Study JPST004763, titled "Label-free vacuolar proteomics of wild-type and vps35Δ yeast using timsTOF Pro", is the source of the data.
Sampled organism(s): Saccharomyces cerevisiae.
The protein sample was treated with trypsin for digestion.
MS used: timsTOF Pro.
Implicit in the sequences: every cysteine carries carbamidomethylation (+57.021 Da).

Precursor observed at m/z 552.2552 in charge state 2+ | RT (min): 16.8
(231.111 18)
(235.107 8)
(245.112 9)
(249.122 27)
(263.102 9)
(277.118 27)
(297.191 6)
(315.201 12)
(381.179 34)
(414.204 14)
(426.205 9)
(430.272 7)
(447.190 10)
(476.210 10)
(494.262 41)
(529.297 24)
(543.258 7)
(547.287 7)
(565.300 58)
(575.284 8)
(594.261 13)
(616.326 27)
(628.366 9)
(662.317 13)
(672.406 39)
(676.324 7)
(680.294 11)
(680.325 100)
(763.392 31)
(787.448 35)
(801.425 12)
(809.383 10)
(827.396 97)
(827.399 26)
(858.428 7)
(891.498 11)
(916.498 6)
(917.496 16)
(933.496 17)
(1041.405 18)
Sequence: EFFDAIM(ox)SK
How sure: secure
Chemical formula: C50H74N10O16S
Calculated mass: 1102.5005 Da
Precursor error: -4.2 ppm
Protein match: Intermembrane lipid transfer protein VPS13 (VPS13, Q07878)
Order not shown by the fragments: E1-F2, M7-K9
Annotated peaks: 381.179 (y3 +M(ox)SK), 494.262 (y4 +I), 565.300 (y5 +A), 680.325 (y6 +D), 827.396 (y7 +F), 414.204 (y7²⁺), 277.118 (b2 +EF), 547.287 (y5-H2O), 616.326 (y6-CH4SO), 662.317 (y6-H2O), 763.392 (y7-CH4SO), 809.383 (y7-H2O), 249.122 (a2), 543.258 (prec-H2O²⁺), 235.107 (internal-FD-CO), 263.102 (internal-FD), 447.190 (internal-DAIM(ox))